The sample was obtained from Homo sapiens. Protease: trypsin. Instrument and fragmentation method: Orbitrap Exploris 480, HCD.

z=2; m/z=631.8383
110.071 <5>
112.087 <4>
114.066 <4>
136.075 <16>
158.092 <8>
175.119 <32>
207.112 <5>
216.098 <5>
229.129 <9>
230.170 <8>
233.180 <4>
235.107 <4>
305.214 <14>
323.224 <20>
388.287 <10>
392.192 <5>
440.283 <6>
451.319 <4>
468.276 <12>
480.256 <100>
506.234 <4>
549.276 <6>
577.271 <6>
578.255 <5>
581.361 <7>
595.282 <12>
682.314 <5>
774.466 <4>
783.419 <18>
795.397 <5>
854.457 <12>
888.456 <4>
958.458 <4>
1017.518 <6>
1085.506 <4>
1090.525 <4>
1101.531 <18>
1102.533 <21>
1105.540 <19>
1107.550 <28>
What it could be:
  [TMTpro]-YLSN[Deamidated]AYAR [firm, 99%]
PTMs: a TMTpro tag on the N-terminus and deamidation on N4 | Calculated monoisotopic mass: 1261.6627 Da | Bond coverage: 7 of 7 | Protein: Chloride intracellular channel protein 1 (CLIC1, O00299) | Taxon: Homo sapiens | Neutral mass: 1261.662 Da | Residues the ladder does not order: none
Labelled peaks: 175.12 = y1 +R, 480.26 = y4 +AYA, 595.28 = y5 +N[Deamidated], 682.31 = y6 +S, 795.40 = y7 +L, 468.28 = b1 +[TMTpro]-Y, 581.36 = b2 +L, 783.42 = b4 +SN[Deamidated], 854.46 = b5 +A, 1017.52 = b6 +Y, 158.09 = y1-NH3, 229.13 = y2-NH3, 392.19 = y3-NH3, 578.26 = y5-NH3, 440.28 = a1, 207.11 = internal-AY-CO, 235.11 = internal-AY, 112.09 = imm(R-NH3), 136.08 = imm(Y), 305.21 = intact tag